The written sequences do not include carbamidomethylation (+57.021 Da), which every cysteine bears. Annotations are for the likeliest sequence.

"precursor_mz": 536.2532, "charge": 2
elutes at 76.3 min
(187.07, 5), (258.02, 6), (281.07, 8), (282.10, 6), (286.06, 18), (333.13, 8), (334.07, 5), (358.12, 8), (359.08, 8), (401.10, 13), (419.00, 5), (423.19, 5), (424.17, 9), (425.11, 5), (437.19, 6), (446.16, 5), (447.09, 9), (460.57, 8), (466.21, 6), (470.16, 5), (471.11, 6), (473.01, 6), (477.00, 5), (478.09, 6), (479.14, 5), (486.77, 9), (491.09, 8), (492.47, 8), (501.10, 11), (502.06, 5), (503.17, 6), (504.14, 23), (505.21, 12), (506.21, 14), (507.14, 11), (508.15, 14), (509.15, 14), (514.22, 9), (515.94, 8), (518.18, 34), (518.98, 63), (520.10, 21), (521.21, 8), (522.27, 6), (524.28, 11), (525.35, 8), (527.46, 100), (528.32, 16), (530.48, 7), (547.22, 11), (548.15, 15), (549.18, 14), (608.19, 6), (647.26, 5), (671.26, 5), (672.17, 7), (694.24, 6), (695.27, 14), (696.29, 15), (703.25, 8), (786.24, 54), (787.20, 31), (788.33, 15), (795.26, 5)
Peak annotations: 527.46 p-18^2 | 786.24 y6 | 787.20 y6 iso1 | 286.06 b2 | 548.15 b4 | 506.21 y4-18 | 401.10 b3 | 524.28 y4 | 486.77 y7^2 | 258.02 a2 | 425.11 y3 | 647.26 b5 | 671.26 y5
Proposed sequence: VWDFVMM(ox)K
Certainty: 55%
Runners-up: VWDFVM(ox)MK (prob. 45%)
Neutral mass: 1070.492 Da

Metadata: organism=Escherichia coli. The study asks how formylation or acetylation of initiator methionines affects their oxidation and their enzymatic reduction by methionine sulfoxide reductases. These two runs appear to be in vitro assays of a formylated MobB N-terminal substrate reduced by MsrA or by MsrB. Sample details: method: C18 nanoLC, Orbitrap Fusion Lumos, positive mode, DDA CID. Proteins were digested with trypsin. Fragmentation | CID. Fragment masses are of low resolution, good to about 0.5 m/z.